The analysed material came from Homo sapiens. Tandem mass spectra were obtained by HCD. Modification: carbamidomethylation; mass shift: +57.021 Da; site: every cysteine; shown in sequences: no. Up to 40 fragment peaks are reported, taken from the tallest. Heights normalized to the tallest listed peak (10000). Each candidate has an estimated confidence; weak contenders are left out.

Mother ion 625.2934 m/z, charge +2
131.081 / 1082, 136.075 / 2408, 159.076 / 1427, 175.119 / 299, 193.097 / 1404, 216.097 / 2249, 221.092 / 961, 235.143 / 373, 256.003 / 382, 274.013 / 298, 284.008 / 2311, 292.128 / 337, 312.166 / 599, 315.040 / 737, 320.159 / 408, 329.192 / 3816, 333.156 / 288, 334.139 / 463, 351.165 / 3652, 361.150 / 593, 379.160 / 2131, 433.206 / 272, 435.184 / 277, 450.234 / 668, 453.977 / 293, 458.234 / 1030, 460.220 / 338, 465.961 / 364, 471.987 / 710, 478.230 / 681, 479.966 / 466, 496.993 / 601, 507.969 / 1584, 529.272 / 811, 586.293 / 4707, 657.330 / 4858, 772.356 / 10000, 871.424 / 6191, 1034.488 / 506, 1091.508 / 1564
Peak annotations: 772.356 -> y8, 871.424 -> y9, 657.330 -> y7, 586.293 -> y6, 329.192 -> y3, 351.165 -> a4, 136.075 -> Y immonium, 216.097 -> b3, 379.160 -> b4, 1091.508 -> y11, 159.076 -> b2, 193.097 -> int GY-CO, 131.081 -> a2, 458.234 -> y4, 221.092 -> int GY, 529.272 -> y5, 478.230 -> b5, 450.234 -> a5, 312.166 -> y3-NH3, 361.150 -> b4-H2O, 1034.488 -> y10, 320.159 -> int GYV, 460.220 -> b5-H2O, 292.128 -> int AGY, 175.119 -> y1, 435.184 -> int GYVD
Sequences that fit: {"SAGYVDAGAEPGR": "99%"}
PTMs: none
Formula: C52H80N16O20
Mass error: -1.0 ppm
Matched intensity: 85%
Backbone bonds with an ion: 10 of 12
Source protein: Lysophospholipid acyltransferase LPCAT4 (LPCAT4, Q643R3)